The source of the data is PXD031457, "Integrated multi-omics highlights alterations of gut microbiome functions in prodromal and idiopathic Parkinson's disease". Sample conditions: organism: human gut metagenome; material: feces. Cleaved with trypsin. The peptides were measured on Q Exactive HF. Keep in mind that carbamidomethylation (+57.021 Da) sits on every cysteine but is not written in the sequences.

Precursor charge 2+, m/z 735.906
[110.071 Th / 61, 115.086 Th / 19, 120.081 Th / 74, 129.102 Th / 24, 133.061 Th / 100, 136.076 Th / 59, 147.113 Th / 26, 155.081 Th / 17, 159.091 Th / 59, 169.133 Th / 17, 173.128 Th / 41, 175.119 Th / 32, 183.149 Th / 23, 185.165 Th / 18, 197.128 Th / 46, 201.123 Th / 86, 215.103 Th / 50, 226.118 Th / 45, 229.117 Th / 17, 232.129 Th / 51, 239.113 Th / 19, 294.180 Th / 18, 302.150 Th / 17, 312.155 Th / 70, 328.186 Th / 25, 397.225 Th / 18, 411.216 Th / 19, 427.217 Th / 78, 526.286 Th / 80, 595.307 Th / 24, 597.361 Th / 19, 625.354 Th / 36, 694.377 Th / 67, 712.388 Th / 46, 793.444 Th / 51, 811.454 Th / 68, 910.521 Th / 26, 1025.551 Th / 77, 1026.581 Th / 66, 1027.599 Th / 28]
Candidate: VPTLDVSVVDLTVN 0.99
Modified residues: none; Molecular formula: C65H111N15O23; Theoretical neutral mass: 1469.7977 Da; Matched intensity: 57%; Bond coverage: 9 of 13; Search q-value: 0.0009
Fragment ions:
y1	133.061
internal-TV	201.123
b5	526.286
internal-PTLD	427.217
b10	1025.551
b8	811.454
b7-H2O	694.377
b8-H2O	793.444
y2	232.129
y2-NH3	215.103
b7	712.388
b2	197.128
internal-TV-CO	173.128
b6	625.354
b9	910.521
internal-LDV	328.186
a6	597.361
internal-LD	229.117
a2	169.133